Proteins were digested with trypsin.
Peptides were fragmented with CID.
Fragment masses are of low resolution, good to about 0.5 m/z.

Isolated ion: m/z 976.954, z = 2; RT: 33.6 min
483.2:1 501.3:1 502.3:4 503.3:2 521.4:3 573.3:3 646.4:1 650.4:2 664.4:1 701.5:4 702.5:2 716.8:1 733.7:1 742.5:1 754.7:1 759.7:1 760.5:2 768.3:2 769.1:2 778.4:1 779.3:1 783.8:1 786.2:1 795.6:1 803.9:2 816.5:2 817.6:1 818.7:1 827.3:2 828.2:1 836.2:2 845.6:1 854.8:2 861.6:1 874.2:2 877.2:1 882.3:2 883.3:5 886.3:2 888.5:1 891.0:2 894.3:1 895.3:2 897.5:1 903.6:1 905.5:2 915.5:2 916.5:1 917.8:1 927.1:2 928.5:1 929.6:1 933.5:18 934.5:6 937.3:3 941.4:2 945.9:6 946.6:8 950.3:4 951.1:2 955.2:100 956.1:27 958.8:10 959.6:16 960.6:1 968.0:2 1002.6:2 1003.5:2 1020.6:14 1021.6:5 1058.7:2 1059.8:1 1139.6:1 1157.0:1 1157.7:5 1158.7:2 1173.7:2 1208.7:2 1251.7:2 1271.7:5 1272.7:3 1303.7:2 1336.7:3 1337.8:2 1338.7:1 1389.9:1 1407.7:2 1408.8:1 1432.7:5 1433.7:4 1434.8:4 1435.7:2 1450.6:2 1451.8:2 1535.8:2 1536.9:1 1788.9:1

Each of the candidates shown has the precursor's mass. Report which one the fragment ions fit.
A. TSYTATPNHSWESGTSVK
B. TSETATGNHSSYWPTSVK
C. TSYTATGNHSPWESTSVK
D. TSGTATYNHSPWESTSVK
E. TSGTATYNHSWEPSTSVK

(D)

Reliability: secure
Ions assigned:
b(9) or y(8)	933.5
y(9)	1020.6
y(11)	1271.7
y(9) isotope	1021.6
b(13)	1432.7
y(10)	1157.7
y(12)	1434.8
b(13) isotope	1433.7
y(11) isotope	1272.7
y(5)	521.4
y(10) isotope	1158.7
y(12) isotope	1435.7
parent-H2O++	968.0